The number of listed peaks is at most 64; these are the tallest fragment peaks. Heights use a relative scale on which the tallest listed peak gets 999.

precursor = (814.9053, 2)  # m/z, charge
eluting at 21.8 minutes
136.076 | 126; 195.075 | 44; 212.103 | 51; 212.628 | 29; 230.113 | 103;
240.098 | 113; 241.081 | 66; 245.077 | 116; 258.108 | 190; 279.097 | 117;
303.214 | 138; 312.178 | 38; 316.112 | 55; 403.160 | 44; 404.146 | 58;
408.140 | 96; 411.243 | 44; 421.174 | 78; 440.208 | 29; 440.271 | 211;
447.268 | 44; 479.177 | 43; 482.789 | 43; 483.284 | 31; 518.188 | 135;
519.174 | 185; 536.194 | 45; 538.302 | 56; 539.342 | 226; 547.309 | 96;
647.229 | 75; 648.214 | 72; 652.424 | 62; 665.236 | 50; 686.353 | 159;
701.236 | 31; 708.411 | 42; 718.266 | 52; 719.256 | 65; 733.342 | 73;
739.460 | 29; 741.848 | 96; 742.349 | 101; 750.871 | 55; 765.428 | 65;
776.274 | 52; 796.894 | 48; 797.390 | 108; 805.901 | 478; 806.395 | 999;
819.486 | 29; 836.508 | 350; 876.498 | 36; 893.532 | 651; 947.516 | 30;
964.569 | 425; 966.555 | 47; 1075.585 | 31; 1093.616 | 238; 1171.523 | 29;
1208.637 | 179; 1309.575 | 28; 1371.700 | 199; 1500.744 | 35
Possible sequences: {"QEYDEAGPSIVHRK": "very high, 99%"}
Modifications: none
Chemical formula: C70H109N21O24
Precursor error: +0.4 ppm
Matched intensity: 92%
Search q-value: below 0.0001
Precursor neutral mass: 1627.796 Da
Order not shown by the fragments: none
Explained peaks:
parent-NH3²⁺	806.395
y8	893.532
parent-H2O²⁺	805.901
y9	964.569
y7	836.508
y10	1093.616
y4	539.342
y3	440.271
y12	1371.700
b2	258.108
b4-NH3	519.174
y11	1208.637
y12²⁺	686.353
y2	303.214
b4-H2O	518.188
Y immonium	136.076
int. YD	279.097
int. DE	245.077
b2-H2O	240.098
a2	230.113
b13²⁺ isotope	742.349
int. EYD	408.140
b13²⁺	741.848
y10²⁺	547.309
b3	421.174
b5-H2O	647.229
b13-NH3²⁺	733.342
b5-NH3	648.214
b2-NH3	241.081
b6-NH3	719.256
y5	652.424
b3-NH3	404.146
y10-H2O²⁺	538.302
y13²⁺	750.871
int. DEA	316.112
b6-H2O	718.266
b7-NH3	776.274
b5	665.236
b4	536.194
y8²⁺	447.268
b3-H2O	403.160
int. YDEA	479.177
y9²⁺	482.789
y8-NH3	876.498
y13	1500.744
y10-H2O	1075.585
b11-H2O	1171.523
y6	739.460
y7-NH3	819.486
b12-NH3	1309.575

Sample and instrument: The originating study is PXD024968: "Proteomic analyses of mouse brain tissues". In terms of species, the sample is from Mus musculus. Cleavage enzyme: trypsin. Instrument: Q Exactive HF; fragmentation: HCD.